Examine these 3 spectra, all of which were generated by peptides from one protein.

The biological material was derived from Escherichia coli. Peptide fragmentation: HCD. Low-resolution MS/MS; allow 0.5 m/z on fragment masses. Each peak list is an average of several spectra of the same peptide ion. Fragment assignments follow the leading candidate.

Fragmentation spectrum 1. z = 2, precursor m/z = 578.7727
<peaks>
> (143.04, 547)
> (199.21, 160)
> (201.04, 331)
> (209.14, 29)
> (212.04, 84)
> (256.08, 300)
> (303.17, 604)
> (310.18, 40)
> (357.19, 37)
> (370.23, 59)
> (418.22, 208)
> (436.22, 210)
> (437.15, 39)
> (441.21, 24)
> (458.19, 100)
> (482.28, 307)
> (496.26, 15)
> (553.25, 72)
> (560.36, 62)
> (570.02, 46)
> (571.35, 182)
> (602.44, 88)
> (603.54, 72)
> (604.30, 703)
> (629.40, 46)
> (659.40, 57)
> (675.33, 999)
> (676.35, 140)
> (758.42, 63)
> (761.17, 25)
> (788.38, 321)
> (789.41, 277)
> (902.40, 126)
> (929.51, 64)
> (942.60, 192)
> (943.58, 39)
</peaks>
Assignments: y2 303.17, y3 418.22, y4 604.30, y5 675.33, y6 788.38, b5 482.28, b6 553.25, a3 212.04, prec-H2O²⁺ 570.02, y5 M+1 676.35
Peptide call: Q(-17.03)GAELAWDQR
Posterior probability: 0.99

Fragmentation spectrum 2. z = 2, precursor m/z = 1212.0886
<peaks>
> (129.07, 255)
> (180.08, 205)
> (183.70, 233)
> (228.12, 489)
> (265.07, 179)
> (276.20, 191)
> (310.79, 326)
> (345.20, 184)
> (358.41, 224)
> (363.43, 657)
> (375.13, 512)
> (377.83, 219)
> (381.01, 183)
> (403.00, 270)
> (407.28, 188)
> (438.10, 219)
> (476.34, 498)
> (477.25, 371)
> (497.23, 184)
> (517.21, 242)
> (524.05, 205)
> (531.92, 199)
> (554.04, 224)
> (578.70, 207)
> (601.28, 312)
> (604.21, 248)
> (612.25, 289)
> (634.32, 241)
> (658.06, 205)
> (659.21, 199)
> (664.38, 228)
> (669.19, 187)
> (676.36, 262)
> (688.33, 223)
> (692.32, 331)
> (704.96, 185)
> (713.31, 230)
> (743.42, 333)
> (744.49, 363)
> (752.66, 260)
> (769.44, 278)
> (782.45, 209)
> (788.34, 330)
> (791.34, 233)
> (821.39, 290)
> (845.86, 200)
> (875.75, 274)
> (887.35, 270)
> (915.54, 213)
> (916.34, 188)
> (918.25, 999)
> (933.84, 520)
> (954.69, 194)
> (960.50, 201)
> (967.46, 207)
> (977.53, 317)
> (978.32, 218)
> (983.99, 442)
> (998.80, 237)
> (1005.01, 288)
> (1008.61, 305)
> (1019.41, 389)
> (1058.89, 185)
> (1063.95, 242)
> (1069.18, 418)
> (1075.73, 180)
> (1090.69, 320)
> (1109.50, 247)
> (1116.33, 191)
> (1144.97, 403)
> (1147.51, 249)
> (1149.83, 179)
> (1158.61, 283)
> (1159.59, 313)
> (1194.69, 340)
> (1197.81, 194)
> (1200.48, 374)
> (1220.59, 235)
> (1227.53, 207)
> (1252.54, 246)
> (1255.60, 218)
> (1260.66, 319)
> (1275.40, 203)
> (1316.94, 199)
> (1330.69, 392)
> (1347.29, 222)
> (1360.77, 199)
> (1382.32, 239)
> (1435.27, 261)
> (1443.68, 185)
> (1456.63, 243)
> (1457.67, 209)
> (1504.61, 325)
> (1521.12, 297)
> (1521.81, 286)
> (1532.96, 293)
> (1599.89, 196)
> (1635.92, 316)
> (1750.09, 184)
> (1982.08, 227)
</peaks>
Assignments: y2 276.20, y3 363.43, y4 476.34, y5 604.21, y7 918.25, y8 1019.41, y9 1147.51, y10 1260.66, y13 1635.92, b2 228.12, b3 375.13, b6 788.34, y1-H2O 129.07, y3-H2O 345.20, b5-NH3 658.06
Peptide call: NLM(+15.99)WNIDPYLQTQWQLSEK
Posterior probability: 0.99

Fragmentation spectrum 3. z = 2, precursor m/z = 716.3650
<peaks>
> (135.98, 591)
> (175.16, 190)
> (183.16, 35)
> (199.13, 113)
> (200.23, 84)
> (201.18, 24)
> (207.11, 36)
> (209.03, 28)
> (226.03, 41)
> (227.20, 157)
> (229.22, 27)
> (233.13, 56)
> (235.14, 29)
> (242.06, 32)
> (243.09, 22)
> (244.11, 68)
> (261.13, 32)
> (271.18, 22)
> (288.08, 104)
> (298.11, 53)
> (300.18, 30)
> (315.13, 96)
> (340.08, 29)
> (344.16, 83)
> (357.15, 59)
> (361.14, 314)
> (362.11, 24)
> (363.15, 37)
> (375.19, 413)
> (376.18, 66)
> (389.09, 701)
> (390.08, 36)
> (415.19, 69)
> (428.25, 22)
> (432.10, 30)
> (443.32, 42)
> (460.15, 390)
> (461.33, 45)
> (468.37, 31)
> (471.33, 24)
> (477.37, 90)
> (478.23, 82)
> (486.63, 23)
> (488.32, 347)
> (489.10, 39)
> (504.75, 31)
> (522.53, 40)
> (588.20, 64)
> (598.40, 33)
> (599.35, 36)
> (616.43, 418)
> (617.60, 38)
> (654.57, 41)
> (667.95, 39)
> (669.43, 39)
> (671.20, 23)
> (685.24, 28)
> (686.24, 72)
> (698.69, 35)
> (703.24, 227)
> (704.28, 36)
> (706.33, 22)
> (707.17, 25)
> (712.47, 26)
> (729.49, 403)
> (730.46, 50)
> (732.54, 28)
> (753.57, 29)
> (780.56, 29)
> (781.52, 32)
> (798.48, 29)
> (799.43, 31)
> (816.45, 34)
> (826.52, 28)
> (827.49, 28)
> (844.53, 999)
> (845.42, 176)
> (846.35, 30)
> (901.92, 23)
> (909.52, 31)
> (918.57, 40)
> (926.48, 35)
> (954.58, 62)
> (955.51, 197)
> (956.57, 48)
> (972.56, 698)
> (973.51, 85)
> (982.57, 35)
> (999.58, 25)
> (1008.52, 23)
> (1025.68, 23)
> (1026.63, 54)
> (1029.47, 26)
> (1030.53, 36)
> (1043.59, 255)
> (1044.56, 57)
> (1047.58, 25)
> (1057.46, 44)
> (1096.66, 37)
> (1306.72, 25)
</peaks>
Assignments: y1 175.16, y2 288.08, y3 375.19, y4 488.32, y5 616.43, y6 729.49, y7 844.53, y8 972.56, y9 1043.59, b2 226.03, b3 389.09, b4 460.15, b5 588.20, b6 703.24, b7 816.45, b9 1057.46, y2-NH3 271.18, y4-NH3 471.33, y5-H2O 598.40, y5-NH3 599.35, y6-NH3 712.47, y7-H2O 826.52, y8-H2O 954.58, y8-NH3 955.51, y9-NH3 1026.63, b2-NH3 209.03, b6-H2O 685.24, b6-NH3 686.24, b7-NH3 799.43, b8-H2O 926.48, a3 361.14, a4 432.10, a9 1029.47, imm. Y 135.98, y3 M+1 376.18, b3 M+1 390.08, b4 M+1 461.33, y5 M+1 617.60, b6 M+1 704.28, y6 M+1 730.46, y7 M+1 845.42, y8-NH3 M+1 956.57, y8 M+1 973.51, y9 M+1 1044.56
Peptide call: Q(-17.03)NYAQDLQLSIR
Posterior probability: 0.99

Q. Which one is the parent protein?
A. Pyrroloquinoline quinone transporter (pqqU, P76115).

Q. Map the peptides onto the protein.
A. QNYAQDLQLSIR (80-91), NLMWNIDPYLQTQWQLSEK (392-410), QGAELAWDQR (548-557).

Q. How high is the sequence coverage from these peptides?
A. 41 of 700 residues covered (6%).